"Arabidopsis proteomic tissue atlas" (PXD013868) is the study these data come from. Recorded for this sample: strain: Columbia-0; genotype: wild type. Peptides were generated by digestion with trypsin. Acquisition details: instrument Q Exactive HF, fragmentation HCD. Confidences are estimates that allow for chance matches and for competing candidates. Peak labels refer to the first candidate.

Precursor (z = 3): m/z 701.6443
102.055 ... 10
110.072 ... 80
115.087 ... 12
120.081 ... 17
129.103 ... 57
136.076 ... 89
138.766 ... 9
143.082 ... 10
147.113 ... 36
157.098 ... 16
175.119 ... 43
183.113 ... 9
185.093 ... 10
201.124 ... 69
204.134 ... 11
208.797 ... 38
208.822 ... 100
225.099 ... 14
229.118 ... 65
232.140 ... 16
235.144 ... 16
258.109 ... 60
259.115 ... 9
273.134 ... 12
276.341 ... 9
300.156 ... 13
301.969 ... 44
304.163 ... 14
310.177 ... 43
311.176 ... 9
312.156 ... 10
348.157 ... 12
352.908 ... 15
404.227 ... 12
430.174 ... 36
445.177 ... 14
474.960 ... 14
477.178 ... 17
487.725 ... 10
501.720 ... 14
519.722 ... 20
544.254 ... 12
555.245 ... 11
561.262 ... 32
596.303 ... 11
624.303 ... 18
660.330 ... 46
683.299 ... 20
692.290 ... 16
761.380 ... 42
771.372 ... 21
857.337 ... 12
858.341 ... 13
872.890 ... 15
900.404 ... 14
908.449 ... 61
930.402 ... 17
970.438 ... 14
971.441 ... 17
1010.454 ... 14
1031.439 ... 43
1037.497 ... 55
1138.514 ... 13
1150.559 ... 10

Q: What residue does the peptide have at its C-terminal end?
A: Arginine, R.

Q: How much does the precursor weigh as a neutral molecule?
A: The value is 2101.911 Da, the product of (m/z − 1.00728) and 3.

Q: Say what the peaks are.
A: 175.119 y1 | 304.163 y2 | 561.262 y4 | 660.330 y5 | 761.380 y6 | 908.449 y7 | 1037.497 y8 | 1150.559 y9 | 544.254 b4 | 477.178 b7++ | 624.303 y10-H2O++ | 273.134 a2 | 102.055 imm. E | 110.072 imm. H | 120.081 imm. F | 136.076 imm. Y

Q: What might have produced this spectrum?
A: HYKDM(ox)M(ox)DIEFTVQEER
ID confidence: very strong

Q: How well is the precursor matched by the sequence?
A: From the calculated m/z, 701.6434, an error of +1.2 ppm follows.

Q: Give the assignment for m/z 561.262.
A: The peak at m/z 561.262 is the ion y4, which here means the last 4 residues (QEER), charge 1+.

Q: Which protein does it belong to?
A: Pyruvate, phosphate dikinase 1, chloroplastic (PPDK, O23404), residues 405 to 420; it is shared, with other genes numbering 3.

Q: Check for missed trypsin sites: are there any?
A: 1 left uncut: after K3.